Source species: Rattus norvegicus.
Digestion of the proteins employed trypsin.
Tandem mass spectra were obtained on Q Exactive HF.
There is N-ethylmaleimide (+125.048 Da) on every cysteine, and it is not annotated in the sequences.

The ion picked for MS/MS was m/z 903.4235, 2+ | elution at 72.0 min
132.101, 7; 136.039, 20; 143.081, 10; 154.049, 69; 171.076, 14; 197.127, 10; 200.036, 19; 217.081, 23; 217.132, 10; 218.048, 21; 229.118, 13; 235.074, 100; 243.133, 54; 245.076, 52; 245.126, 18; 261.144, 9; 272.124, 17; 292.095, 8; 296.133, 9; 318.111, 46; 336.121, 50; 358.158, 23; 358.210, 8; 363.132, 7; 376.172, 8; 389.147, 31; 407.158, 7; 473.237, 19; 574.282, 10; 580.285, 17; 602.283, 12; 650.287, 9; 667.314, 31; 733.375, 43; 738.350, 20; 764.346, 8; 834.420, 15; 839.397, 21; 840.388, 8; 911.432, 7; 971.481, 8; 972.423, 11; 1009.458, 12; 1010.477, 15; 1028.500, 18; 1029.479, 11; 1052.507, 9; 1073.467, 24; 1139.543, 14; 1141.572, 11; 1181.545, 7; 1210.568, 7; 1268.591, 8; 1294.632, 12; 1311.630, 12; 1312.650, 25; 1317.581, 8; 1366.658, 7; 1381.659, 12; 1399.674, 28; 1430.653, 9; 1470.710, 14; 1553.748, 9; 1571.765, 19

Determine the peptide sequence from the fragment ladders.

In neutral form, the 2+ precursor at m/z 903.4235 has a mass of 1804.832 Da.

y series from the C-terminal end, starting value H2O + H+ (19.018):
y1 132.101: +113.083 = L/I
y2 261.144: +129.043 = E
y3 376.172: +115.028 = D
y 733.375: +357.203 = a gap, not read here
y 834.420: +101.045 = T
y 971.481: +137.061 = H
y 1028.500: +57.019 = G
y 1141.572: +113.072 = L/I
y 1312.650: +171.078 = a gap that fits G + N (order open)
y 1399.674: +87.024 = S
y 1470.710: +71.036 = A
y 1571.765: +101.055 = T
Mass difference, last y ion to MH+: 234.07 = a gap that fits M(+15.99) + S (order open)

b ladder (N-terminus first), start = proton (1.007):
b2 235.074: +234.067 = a gap that fits M(+15.99) + S (order open)
b3 336.121: +101.047 = T
b4 407.158: +71.037 = A
b 972.423: +565.265 = a gap, not read here
b 1073.467: +101.044 = T
b 1317.581: +244.114 = a gap that fits F + P, or L/I + M (order open)
b 1430.653: +113.072 = L/I
From the final b ion to the whole peptide (MH+ minus water): 357.18 = a gap, not read here

Putting the steps together: [gap 234.067]TAS[gap 171.078]LGHT[gap 244.114]LDEL. This is not a full sequence. Any L could be I.

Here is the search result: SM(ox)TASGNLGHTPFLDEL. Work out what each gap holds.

234.067: SM(ox), 234.067 by calculation
171.078: GN, 171.064 by calculation
244.114: PF, 244.121 by calculation
The whole peptide comes to 1804.830 Da, against 1804.832 measured.

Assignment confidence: 99%
Annotated peaks: y1+ at 132.10; b2-CH4SO+ at 171.08; int DE-CO at 217.08; int PF-CO at 217.13; int LD at 229.12; b2+ at 235.07; y2-H2O+ at 243.13; int DE at 245.08; int PF at 245.13; y2+ at 261.14; b3-CH4SO+ at 272.12; int GHT at 296.13; b3-H2O+ at 318.11; b3+ at 336.12; y3-H2O+ at 358.16; int PFL at 358.21; y3+ at 376.17; b4-H2O+ at 389.15; b4+ at 407.16; int PFLD at 473.24; int PFLDE at 602.28; b13-H2O++ at 650.29; y6+ at 733.38; b15-H2O++ at 764.35; y7+ at 834.42; y8+ at 971.48; b10+ at 972.42; y9-H2O+ at 1010.48; y9+ at 1028.50; b11+ at 1073.47; y10+ at 1141.57; y12-H2O+ at 1294.63; y12+ at 1312.65; b13+ at 1317.58; y13-H2O+ at 1381.66; y13+ at 1399.67; b14+ at 1430.65; y14+ at 1470.71; y15-H2O+ at 1553.75; y15+ at 1571.77